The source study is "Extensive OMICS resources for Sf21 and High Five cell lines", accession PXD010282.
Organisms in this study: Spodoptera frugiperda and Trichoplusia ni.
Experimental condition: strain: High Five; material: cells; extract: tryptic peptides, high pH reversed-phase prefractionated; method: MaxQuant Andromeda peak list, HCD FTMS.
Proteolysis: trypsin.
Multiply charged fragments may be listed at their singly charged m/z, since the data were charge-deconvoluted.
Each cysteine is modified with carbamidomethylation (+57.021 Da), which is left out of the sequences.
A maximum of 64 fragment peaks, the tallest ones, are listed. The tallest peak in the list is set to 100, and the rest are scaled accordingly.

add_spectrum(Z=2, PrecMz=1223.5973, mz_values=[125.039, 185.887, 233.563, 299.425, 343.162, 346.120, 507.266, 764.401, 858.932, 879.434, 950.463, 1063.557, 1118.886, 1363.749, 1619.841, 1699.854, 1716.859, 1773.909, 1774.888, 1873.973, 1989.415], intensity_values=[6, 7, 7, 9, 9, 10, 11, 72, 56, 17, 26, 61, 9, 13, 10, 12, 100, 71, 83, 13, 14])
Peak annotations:
y4 507.266
y7 764.401
y8 879.434
y9 950.463
y10 1063.557
y15 1619.841
y16 1716.859
y16^2 858.932
y17 1773.909
b3 343.162
y16-NH3 1699.854
internal-NCA 346.120
Hits:
#1 DLNCAVGPPCSLVLADGTVFQGR | probable, 90%
Modified residues: only the fixed ones | Chemical formula: C104H168N30O34S2 | Calculated monoisotopic mass: 2445.1781 Da | Matched intensity: 74% | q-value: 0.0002 | Organism: Trichoplusia ni | Residues the ladder does not order: D1-N3, C4-V6, P9-V13, G17-V19, F20-R23